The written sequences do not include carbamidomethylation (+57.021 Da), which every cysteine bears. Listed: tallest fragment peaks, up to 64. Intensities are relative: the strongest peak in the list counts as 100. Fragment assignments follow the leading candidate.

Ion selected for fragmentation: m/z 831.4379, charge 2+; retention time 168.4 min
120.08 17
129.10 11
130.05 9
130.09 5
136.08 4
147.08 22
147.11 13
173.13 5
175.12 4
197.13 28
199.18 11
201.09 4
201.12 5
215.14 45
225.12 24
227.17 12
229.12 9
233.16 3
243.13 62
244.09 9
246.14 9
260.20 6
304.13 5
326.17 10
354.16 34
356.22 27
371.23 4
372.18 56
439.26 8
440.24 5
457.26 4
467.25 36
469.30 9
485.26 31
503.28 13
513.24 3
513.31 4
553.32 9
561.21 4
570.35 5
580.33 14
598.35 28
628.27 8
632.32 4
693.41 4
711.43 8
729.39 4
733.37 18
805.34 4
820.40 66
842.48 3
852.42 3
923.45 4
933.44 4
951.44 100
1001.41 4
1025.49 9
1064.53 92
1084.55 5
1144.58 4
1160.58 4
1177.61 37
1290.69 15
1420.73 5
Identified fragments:
ion	m/z
y1 +K	147.11
y2 +L	260.20
y4 +NE	503.28
y5 +E	632.32
y6 +T	733.37
y7 +S	820.40
y8 +M	951.44
y9 +L	1064.53
y10 +L	1177.61
y11 +L	1290.69
b2 +EL	243.13
b3 +E	372.18
b4 +L	485.26
b5 +L	598.35
b6 +L	711.43
y1-H2O	129.10
y1-NH3	130.09
y3-H2O	371.23
y8-H2O	933.44
y10-NH3	1160.58
b2-H2O	225.12
b3-H2O	354.16
b4-H2O	467.25
b5-H2O	580.33
b6-H2O	693.41
a2	215.14
a4	457.26
a5	570.35
internal LL-CO	199.18
internal LL	227.17
internal EN	244.09
internal LEL	356.22
internal LELL	469.30
Best candidate: ELELLLMSTENELK
Match probability: 99%
Formula: C72H124N16O26S
Calculated monoisotopic mass: 1660.8593 Da
Cleavages seen: 11 of 13
Protein: Transcriptional activator Myb (MYB, P10242)
Observed mass: 1660.861 Da

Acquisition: Derived from Homo sapiens. The sample: strain: K562; treatment: none (nuclear proteome); extract: nuclear extract, FASP digest; method: label-free, SAX fractionation; fraction: SAX pH 3. The protein sample was treated with trypsin for digestion. Which fragmentation method? HCD.